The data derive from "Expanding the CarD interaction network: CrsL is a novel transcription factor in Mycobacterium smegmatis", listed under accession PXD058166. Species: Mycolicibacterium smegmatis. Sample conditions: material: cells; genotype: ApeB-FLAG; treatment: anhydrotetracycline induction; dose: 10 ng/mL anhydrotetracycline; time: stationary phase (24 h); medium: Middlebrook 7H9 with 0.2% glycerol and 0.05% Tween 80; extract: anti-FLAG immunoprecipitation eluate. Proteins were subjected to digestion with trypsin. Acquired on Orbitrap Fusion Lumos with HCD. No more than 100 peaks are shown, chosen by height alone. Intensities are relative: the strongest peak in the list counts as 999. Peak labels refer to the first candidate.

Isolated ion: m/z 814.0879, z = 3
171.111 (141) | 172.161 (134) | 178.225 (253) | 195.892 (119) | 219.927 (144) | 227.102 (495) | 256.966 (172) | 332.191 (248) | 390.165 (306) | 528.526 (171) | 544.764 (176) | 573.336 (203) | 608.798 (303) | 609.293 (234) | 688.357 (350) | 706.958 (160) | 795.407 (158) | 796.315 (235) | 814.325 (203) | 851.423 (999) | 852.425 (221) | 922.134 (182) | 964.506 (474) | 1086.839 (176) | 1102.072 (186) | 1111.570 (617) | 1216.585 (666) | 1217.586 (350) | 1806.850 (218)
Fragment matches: 171.111 int(VA), 332.191 y4, 544.764 b8^2, 573.336 y6, 608.798 b10^2, 688.357 y7, 795.407 b13^2, 851.423 y8, 852.425 y8 13C, 964.506 y9, 1111.570 y10, 1216.585 b10, 1217.586 b10 13C
Interpretation: WWERPYVAAGIFLYDQLGGAK - probable, 90%
Molecular formula: C118H166N28O29; Precursor mass error: +1.8 ppm; Cleavages seen: 8 of 20; Measured neutral mass: 2439.242 Da; Residues the ladder does not order: W1-A8, A9-G10, Q16-L17, G18-K21